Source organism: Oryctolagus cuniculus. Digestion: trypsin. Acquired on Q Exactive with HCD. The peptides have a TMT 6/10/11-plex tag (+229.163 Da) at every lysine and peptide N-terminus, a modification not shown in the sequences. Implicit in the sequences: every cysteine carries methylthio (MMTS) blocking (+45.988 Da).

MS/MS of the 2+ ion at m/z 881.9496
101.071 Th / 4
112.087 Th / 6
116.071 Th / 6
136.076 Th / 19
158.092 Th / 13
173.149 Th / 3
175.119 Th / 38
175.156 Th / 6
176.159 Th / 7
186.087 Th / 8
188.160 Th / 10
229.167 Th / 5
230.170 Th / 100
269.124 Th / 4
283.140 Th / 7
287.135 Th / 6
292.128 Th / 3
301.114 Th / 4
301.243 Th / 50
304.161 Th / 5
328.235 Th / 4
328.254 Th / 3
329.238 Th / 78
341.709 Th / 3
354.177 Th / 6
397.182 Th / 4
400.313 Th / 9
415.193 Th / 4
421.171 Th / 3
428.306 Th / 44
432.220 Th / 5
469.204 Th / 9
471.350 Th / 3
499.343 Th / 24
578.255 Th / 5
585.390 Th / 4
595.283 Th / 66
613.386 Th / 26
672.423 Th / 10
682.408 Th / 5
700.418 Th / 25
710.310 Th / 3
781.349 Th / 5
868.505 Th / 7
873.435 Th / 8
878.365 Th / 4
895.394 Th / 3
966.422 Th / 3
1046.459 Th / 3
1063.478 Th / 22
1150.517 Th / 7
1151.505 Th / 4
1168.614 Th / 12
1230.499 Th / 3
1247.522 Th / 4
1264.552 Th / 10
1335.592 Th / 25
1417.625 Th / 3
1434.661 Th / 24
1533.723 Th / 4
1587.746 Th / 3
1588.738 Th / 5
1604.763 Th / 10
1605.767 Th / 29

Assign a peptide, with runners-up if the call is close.
VVANSPANADYQER
Chance of being right: 0.99
Next best: -

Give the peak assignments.
175.119,y1
304.161,y2
432.220,y3
595.283,y4
710.310,y5
781.349,y6
895.394,y7
966.422,y8
1063.478,y9
1150.517,y10
1264.552,y11
1335.592,y12
1434.661,y13
329.238,b1
428.306,b2
499.343,b3
613.386,b4
700.418,b5
868.505,b7
1168.614,b10
158.092,y1-NH3
287.135,y2-NH3
415.193,y3-NH3
578.255,y4-NH3
878.365,y7-NH3
1046.459,y9-NH3
1247.522,y11-NH3
1417.625,y13-NH3
682.408,b5-H2O
301.243,a1
400.313,a2
471.350,a3
585.390,a4
672.423,a5
873.435,parent-NH3^2
186.087,internal-AN
283.140,internal-PAN
292.128,internal-YQ
301.114,internal-NAD
354.177,internal-PANA
421.171,internal-YQE
469.204,internal-PANAD
101.071,Q immonium
112.087,R-NH3 immonium
136.076,Y immonium
230.170,whole tag

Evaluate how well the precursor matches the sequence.
Calculated m/z 881.9497 implies an error of -0.1 ppm.

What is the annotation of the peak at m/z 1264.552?
Assignment for m/z 1264.552: y11, i.e. the last 11 residues (NSPANADYQER), charge 1+.

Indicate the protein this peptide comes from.
LIM domain binding 3 (LDB3, A0A5F9D198), residues 108 to 121.